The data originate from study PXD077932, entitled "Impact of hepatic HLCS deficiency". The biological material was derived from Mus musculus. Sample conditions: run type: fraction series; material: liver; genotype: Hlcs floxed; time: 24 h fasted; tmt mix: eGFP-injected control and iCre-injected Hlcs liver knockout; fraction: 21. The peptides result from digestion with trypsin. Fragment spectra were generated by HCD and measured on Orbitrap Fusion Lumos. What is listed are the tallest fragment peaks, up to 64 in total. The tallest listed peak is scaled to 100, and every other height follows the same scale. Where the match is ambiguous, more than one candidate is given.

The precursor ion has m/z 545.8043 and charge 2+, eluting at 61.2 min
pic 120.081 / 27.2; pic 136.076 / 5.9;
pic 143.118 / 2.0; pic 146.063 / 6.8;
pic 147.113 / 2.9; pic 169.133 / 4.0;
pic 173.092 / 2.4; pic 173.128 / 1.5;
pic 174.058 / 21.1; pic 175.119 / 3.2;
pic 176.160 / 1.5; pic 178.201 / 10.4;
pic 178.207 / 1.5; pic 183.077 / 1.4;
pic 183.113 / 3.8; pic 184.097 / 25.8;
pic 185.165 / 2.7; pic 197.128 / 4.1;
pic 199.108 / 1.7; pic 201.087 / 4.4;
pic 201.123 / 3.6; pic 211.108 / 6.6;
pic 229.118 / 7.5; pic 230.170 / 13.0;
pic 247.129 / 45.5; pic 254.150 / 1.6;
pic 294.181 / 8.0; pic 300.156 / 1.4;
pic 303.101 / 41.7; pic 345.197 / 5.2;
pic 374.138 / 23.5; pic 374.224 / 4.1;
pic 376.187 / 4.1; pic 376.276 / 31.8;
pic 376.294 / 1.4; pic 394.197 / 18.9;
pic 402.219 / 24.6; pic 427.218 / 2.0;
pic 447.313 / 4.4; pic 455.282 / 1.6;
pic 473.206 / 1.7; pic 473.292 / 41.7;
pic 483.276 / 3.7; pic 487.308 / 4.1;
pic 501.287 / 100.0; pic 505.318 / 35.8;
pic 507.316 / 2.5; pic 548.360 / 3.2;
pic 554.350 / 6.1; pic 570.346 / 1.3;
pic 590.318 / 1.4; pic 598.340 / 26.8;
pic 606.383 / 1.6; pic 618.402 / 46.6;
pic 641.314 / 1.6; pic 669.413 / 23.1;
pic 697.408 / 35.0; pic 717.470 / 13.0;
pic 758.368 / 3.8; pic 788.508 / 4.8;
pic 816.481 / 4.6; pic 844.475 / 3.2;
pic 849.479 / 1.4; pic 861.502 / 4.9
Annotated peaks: 618.40 (y3); 303.10 (b2); 505.32 (y2); 376.28 (y1); 374.14 (b3); 174.06 (b1); 717.47 (y4); 230.17 (tag ion); 146.06 (a1); 788.51 (y5); 487.31 (y2-H2O); 473.21 (b4); 300.16 (int EAV)
First choice: (ac)-MEAVIEK(tmt) (about even, 50%); else (ac)-MEAVLEK(tmt) (about even, 50%)
Precursor neutral mass: 1089.594 Da